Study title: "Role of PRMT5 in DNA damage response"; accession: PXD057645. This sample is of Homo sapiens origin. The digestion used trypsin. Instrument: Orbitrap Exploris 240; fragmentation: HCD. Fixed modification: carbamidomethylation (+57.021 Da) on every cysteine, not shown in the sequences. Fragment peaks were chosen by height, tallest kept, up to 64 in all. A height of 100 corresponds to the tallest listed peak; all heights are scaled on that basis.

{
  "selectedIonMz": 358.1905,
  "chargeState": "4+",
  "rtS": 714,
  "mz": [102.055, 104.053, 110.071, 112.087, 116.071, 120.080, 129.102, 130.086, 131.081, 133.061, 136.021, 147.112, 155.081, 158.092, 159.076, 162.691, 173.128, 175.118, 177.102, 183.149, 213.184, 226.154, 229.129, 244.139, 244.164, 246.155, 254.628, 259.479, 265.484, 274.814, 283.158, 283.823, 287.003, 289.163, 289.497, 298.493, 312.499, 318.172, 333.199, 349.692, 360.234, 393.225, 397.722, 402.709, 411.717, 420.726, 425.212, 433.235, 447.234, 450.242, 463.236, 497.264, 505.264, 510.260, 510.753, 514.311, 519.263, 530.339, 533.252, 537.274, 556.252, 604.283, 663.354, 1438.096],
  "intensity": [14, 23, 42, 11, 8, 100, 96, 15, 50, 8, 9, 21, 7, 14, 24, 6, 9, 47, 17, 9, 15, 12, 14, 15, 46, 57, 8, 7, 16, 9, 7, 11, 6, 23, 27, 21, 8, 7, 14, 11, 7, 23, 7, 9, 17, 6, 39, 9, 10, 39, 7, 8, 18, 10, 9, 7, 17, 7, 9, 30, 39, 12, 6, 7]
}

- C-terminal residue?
  Arginine (R)

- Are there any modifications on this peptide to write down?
  Negative.

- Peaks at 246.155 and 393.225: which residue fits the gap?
  They sit 147.070 apart, and that matches phenylalanine (F) (residue mass 147.068).

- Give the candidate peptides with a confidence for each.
  RKDRHEASGFAR
Match probability: 99%

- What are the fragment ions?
  175.118 is y1 | 246.155 is y2 | 393.225 is y3 | 450.242 is y4 | 537.274 is y5 | 425.212 is y11 3+ | 411.717 is b6 2+ | 274.814 is b6 3+ | 447.234 is b7 2+ | 298.493 is b7 3+ | 519.263 is b9 2+ | 158.092 is y1-NH3 | 229.129 is y2-NH3 | 402.709 is b6-H2O 2+ | 510.260 is b9-H2O 2+ | 510.753 is b9-NH3 2+ | 131.081 is internal-AS-CO | 159.076 is internal-AS | 102.055 is Imm-E | 110.071 is Imm-H | 112.087 is Imm-R-NH3 | 120.080 is Imm-F

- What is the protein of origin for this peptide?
  Splicing factor 45 (RBM17, Q96I25), residues 138 to 149.

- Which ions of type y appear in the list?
  y1, y2, y3, y4, y5 and y11.

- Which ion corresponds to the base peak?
  m/z 120.080 is due to Imm-F, that is, the immonium ion of phenylalanine.